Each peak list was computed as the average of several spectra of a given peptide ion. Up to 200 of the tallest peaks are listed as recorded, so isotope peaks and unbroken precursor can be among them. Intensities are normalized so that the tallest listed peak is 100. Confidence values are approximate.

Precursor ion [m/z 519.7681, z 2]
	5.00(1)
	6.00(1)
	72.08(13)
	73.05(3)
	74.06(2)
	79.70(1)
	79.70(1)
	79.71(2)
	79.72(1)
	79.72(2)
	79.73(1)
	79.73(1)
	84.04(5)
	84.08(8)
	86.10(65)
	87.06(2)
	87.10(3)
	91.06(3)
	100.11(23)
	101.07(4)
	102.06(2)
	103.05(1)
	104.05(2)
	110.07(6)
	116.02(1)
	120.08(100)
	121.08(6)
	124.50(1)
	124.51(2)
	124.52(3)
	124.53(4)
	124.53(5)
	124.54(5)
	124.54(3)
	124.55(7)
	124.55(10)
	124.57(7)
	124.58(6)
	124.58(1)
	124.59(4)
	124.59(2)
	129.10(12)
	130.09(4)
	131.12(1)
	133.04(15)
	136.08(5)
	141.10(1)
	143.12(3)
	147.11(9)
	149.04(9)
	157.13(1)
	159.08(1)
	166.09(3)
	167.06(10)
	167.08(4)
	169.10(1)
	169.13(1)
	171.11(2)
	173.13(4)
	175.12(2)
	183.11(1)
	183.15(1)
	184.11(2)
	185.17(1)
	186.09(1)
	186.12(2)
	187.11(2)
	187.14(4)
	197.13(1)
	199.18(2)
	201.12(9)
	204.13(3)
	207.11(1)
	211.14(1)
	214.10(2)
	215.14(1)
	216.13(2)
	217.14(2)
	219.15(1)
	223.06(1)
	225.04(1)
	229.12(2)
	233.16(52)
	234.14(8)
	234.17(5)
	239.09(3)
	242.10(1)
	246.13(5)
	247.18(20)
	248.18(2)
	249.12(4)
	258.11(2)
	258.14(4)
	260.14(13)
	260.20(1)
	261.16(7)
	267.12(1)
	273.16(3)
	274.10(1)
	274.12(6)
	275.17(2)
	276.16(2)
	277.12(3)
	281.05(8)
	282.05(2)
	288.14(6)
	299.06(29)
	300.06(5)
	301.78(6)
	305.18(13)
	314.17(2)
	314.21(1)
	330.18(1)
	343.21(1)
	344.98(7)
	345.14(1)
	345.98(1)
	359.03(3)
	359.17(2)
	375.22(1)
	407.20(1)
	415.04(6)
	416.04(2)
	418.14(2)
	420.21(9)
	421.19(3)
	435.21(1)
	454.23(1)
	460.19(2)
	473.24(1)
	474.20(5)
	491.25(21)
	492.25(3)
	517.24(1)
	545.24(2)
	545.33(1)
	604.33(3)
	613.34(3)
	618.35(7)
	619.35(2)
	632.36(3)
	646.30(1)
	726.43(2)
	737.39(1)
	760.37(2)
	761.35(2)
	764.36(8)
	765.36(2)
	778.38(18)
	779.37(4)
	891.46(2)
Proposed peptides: {"FIC[+57.0215]I[+14.0157]ADASK": 0.99}
Elemental formula: C46H75N11O14S; Monoisotopic mass: 1037.5216 Da; Intensity explained: 53%; Bond coverage: 8 of 8; Protein match: Ribose-5-phosphate isomerase A (rpiA, P0A7Z0); Location: 113-121; Protein's organism: Escherichia coli
Peak identities:
imm K-NH3 84.08
imm L/I 86.10
imm L/I isotope 87.10
imm F 120.08
imm F isotope 121.08
y(1)-H2O 129.10
y(1)-NH3 130.09
imm C(cam) 133.04
y(1) 147.11
int. AS 159.08
y(2)-H2O 216.13
a(2) 233.16
y(2) 234.14
a(2) isotope 234.17
y(5)²⁺ 246.13
int. ADA 258.11
int. C[+57.0215]I[+14.0157]-CO 260.14
b(2) 261.16
int. DAS 274.10
int. IC[+57.0215] 274.12
int. C[+57.0215]I[+14.0157] 288.14
y(3) 305.18
int. I[+14.0157]AD 314.17
int. ADAS 345.14
int. C[+57.0215]I[+14.0157]A 359.17
y(4) 420.21
b(3) 421.19
y(5)-H2O 473.24
int. C[+57.0215]I[+14.0157]AD 474.20
y(5) 491.25
y(5) isotope 492.25
y(6) 618.35
y(6) isotope 619.35
y(7)-H2O 760.37
y(7)-NH3 761.35
y(7) 778.38
y(7) isotope 779.37
y(8) 891.46

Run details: The sample originates from Escherichia coli. Peptides were fragmented with HCD.